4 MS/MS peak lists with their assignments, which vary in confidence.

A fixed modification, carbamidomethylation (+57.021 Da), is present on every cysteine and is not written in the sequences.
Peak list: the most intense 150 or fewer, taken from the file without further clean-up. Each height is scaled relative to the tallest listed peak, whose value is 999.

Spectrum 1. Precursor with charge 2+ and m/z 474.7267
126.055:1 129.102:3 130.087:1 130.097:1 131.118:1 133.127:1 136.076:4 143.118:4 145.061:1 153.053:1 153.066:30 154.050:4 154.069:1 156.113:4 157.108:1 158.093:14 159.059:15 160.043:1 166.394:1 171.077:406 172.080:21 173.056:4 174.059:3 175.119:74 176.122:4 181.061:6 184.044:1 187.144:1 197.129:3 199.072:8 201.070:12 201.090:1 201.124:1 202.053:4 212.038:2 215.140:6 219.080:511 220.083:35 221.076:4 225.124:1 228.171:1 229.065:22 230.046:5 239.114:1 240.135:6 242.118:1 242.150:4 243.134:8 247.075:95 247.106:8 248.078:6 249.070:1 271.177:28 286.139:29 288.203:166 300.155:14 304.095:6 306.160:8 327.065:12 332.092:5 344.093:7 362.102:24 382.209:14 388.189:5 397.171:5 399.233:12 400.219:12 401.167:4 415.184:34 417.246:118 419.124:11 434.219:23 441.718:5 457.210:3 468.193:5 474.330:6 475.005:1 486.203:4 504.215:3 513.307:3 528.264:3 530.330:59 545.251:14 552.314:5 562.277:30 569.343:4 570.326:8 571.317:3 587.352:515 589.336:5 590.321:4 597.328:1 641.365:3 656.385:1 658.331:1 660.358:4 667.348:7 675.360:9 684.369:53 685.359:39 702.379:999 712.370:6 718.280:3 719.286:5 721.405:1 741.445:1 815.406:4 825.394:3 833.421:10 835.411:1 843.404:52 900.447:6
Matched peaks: [(175.119, "y1 +R"), (288.203, "y2 +I"), (417.246, "y3 +E"), (530.330, "y4 +L"), (587.352, "y5 +G"), (702.379, "y6 +D"), (833.421, "y7 +M"), (247.075, "b2 +DM"), (362.102, "b3 +D"), (419.124, "b4 +G"), (157.108, "y1-H2O"), (158.093, "y1-NH3"), (271.177, "y2-NH3"), (399.233, "y3-H2O"), (400.219, "y3-NH3"), (513.307, "y4-NH3"), (569.343, "y5-H2O"), (570.326, "y5-NH3"), (684.369, "y6-H2O"), (685.359, "y6-NH3"), (815.406, "y7-H2O"), (229.065, "b2-H2O"), (344.093, "b3-H2O"), (219.080, "a2"), (145.061, "internal DG-CO"), (173.056, "internal DG"), (215.140, "internal LE-CO"), (225.124, "internal LE-H2O"), (243.134, "internal LE"), (286.139, "internal DGL"), (300.155, "internal GLE"), (304.095, "internal MDG"), (415.184, "internal DGLE"), (176.122, "y1 iso1"), (220.083, "a2 iso1"), (248.078, "b2 iso1")]
Peptide call: DMDGLEIR
Estimated probability: 0.99
Competing matches: none in contention
PTMs: none

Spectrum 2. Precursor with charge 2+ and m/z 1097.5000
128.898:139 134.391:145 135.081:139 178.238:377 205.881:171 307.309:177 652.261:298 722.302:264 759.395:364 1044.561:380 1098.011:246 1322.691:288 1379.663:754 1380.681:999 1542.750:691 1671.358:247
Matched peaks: [(759.395, "y6"), (1044.561, "y9 +ATI"), (1379.663, "y12 +GYD"), (1542.750, "y13 +Y"), (652.261, "b6")]
Peptide call: TDSSNFYGYDATIQNELQK
Estimated probability: 0.60
Competing matches: none in contention

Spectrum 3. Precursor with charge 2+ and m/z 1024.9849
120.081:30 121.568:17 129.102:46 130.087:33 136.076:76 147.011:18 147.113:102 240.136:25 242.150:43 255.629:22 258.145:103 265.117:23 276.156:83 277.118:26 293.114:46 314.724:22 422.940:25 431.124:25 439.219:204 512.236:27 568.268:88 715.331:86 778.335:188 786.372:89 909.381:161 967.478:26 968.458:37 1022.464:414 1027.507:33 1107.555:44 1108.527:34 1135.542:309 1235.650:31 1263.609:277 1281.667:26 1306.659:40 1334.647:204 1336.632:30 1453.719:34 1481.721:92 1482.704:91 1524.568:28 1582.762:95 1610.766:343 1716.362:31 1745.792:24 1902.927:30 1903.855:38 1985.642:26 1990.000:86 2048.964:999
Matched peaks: [(147.113, "y1 +K"), (276.156, "y2 +E"), (439.219, "y3 +Y"), (568.268, "y4 +E"), (715.331, "y5 +F"), (786.372, "y6 +A"), (1027.507, "y8 +LQ"), (967.478, "y15++"), (778.335, "b6"), (909.381, "b7 +M"), (1022.464, "b8 +I"), (1135.542, "b9 +L"), (1263.609, "b10 +Q"), (1334.647, "b11 +A"), (1481.721, "b12 +F"), (1610.766, "b13 +E"), (129.102, "y1-H2O"), (130.087, "y1-NH3"), (258.145, "y2-H2O"), (1107.555, "a9"), (1306.659, "a11"), (1453.719, "a12"), (1582.762, "a13"), (2048.964, "precursor"), (242.150, "internal LQ"), (265.117, "internal EY-CO"), (277.118, "internal FE"), (293.114, "internal EY"), (120.081, "Imm-F"), (136.076, "Imm-Y")]
Peptide call: DLDRYDMILQAFEYEK
Estimated probability: 0.99
Competing matches: none in contention
PTMs: none

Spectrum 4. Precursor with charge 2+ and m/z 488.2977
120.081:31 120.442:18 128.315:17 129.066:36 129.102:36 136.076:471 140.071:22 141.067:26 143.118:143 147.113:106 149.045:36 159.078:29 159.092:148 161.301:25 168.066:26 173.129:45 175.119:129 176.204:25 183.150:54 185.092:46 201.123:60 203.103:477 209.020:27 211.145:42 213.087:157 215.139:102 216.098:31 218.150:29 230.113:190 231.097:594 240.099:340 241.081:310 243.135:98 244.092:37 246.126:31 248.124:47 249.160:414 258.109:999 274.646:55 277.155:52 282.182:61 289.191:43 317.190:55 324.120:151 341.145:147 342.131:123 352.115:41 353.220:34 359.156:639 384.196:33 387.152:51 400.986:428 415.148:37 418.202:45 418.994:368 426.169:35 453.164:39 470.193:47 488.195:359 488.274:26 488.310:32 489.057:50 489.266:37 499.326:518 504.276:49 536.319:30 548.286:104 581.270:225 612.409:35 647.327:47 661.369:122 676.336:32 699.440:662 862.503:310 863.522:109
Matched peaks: [(147.113, "y1 +K"), (218.150, "y2 +A"), (499.326, "y5 +PLA"), (612.409, "y6 +L"), (699.440, "y7 +S"), (862.503, "y8 +Y"), (277.155, "b2 +IY"), (129.102, "y1-H2O"), (201.123, "y2-NH3"), (249.160, "a2"), (282.182, "internal PLA"), (353.220, "internal PLAA"), (136.076, "Imm-Y")]
Peptide call: IYSLPLAAK
Estimated probability: 0.99
Competing matches: none in contention
PTMs: none

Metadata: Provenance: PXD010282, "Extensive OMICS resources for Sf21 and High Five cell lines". Species listed for the study: Spodoptera frugiperda and Trichoplusia ni. Digestion was done with trypsin. Where isotope peaks gave a fragment's charge, it was converted to its singly charged m/z.